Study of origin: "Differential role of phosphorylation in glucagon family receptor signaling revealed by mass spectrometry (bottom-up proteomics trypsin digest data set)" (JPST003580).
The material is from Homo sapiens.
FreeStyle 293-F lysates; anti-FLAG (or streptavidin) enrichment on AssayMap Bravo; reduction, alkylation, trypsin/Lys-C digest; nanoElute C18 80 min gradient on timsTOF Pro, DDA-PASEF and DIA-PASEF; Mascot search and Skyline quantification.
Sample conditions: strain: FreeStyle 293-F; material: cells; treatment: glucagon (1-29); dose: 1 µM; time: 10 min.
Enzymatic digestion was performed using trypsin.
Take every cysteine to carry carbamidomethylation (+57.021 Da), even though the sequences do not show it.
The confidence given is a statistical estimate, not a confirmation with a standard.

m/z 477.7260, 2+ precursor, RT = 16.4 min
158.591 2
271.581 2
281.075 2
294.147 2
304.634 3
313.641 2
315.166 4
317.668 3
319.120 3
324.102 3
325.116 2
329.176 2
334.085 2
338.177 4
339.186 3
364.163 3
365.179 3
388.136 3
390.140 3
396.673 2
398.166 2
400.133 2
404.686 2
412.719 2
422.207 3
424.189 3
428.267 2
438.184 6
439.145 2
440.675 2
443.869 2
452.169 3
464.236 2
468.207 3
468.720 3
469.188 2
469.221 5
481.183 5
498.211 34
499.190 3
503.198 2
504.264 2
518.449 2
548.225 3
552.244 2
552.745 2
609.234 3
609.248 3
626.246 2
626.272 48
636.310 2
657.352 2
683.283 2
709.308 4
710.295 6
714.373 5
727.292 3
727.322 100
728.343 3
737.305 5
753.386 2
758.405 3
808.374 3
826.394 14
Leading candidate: GAVTQCYR - 99%
Elemental formula: C39H63N13O13S
Calculated mass: 953.4389 Da
Mass error: -1.5 ppm
Bond coverage: 5 of 7
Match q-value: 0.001
Protein: Large ribosomal subunit protein eL20 (RPL18A, Q02543)
Residues: 104-111
Protein's organism: Homo sapiens
Observed mass: 953.437 Da
Residues whose order the peaks leave open: G1-A2, Y7-R8
Peak labels: y2 338.177, y3 498.211, y4 626.272, y4++ 313.641, y5 727.322, y5++ 364.163, y6 826.394, b4 329.176, y3-NH3 481.183, y4-NH3 609.248, y5-H2O 709.308, y5-NH3 710.295, y6-H2O 808.374, y6-H2O++ 404.686, precursor-H2O++ 468.720, precursor-NH3++ 469.221, int. CY 324.102